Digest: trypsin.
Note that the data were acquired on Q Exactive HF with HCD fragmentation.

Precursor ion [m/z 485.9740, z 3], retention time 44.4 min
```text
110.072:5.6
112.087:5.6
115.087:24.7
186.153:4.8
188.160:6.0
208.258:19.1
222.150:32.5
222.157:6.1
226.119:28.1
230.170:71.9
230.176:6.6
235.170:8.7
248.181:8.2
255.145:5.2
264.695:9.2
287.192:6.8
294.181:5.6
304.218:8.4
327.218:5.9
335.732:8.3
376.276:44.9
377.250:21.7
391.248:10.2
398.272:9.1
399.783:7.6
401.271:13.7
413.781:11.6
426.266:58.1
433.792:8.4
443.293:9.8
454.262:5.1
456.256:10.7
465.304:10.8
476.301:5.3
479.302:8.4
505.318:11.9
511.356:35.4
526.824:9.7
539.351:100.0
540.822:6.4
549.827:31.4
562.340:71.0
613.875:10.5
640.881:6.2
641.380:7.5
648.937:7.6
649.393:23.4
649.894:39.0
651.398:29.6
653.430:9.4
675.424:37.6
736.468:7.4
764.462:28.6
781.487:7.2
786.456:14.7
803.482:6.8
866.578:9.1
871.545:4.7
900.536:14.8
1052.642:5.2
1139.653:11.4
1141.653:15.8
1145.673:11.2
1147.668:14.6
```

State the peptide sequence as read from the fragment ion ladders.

Precursor (3+) at m/z 485.9740: neutral mass 1454.900 Da.

Stepping through the y ions from the C-terminus, beginning from water plus a proton (19.018):
y1 376.276: +357.258 = K(+229.16)
y2 505.318: +129.042 = E
y3 562.340: +57.022 = G
y4 675.424: +113.084 = L/I
y5 803.482: +128.058 = Q
y6 900.536: +97.054 = P
Subtracting the last y ion from MH+: 555.37 = a stretch that the mass alone does not identify

The b ladder begins at 1.007 (a proton) and is read from the N-terminus:
b1 287.192: +286.185 = G with the terminal +229.16
b2 443.293: +156.101 = R
b4 653.430: +210.137 = maybe L/I + P; order not shown
b5 781.487: +128.057 = Q

The complement of y 900.536 lies 113.09 from b 443.293: L/I

[TMT6plex]-GRLPQLGEK[TMT6plex], calculated mass 1454.897 Da, is the peptide that was matched. The ladders do not distinguish L from I.

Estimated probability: 0.99
Peak identities:
imm. R-NH3 112.087
b2++ 222.150
int. PQ 226.119
tag ion 230.170
b1+ 287.192
b4++ 327.218
y1+ 376.276
b5++ 391.248
b2-NH3+ 426.266
b2+ 443.293
b7++ 476.301
y2+ 505.318
b3-NH3+ 539.351
b8++ 540.822
y3+ 562.340
b4+ 653.430
y4+ 675.424
b5-NH3+ 764.462
b5+ 781.487
y5-NH3+ 786.456
y5+ 803.482
y6+ 900.536